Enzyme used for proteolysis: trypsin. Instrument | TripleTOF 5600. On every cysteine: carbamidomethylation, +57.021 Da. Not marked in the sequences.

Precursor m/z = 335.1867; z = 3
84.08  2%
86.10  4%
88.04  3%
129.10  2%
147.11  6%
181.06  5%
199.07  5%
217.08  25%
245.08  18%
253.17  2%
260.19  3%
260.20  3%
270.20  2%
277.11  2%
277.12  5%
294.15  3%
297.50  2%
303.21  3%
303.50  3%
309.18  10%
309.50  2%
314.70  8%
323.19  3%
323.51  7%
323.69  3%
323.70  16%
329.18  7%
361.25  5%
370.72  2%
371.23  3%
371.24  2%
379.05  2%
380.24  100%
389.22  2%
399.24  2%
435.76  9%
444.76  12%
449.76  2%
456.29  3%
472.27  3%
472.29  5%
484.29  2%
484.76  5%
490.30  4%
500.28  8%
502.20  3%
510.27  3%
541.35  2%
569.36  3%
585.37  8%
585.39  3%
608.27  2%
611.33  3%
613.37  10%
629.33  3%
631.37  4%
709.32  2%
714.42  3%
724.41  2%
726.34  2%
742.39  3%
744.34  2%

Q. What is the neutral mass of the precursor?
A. From (m/z − 1.00728) × 3 we get 1002.538 Da.

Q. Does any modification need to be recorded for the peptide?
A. None.

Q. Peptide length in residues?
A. A total of 8 residues.

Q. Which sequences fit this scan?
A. DELRETLK (99%)

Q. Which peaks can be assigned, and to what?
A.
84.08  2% [?]
86.10  4% [immonium L/I]
88.04  3% [a1]
129.10  2% [?]
147.11  6% [y1]
181.06  5% [?]
199.07  5% [?]
217.08  25% [a2]
245.08  18% [b2]
253.17  2% [?]
260.19  3% [y2]
260.20  3% [?]
270.20  2% [?]
277.11  2% [?]
277.12  5% [?]
294.15  3% [?]
297.50  2% [?]
303.21  3% [?]
303.50  3% [?]
309.18  10% [?]
309.50  2% [?]
314.70  8% [y5-H2O++]
323.19  3% [?]
323.51  7% [?]
323.69  3% [?]
323.70  16% [y5++]
329.18  7% [prec-H2O+++]
361.25  5% [y3]
370.72  2% [?]
371.23  3% [?]
371.24  2% [y6-H2O++]
379.05  2% [?]
380.24  100% [y6++]
389.22  2% [?]
399.24  2% [?]
435.76  9% [y7-H2O++]
444.76  12% [y7++]
449.76  2% [?]
456.29  3% [?]
472.27  3% [y4-H2O]
472.29  5% [?]
484.29  2% [?]
484.76  5% [?]
490.30  4% [y4]
500.28  8% [internal LRET]
502.20  3% [?]
510.27  3% [?]
541.35  2% [?]
569.36  3% [?]
585.37  8% [?]
585.39  3% [?]
608.27  2% [?]
611.33  3% [?]
613.37  10% [?]
629.33  3% [?]
631.37  4% [?]
709.32  2% [?]
714.42  3% [?]
724.41  2% [?]
726.34  2% [b6-H2O]
742.39  3% [?]
744.34  2% [b6]

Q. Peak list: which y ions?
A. y1, y2, y3, y4, y5, y6 and y7.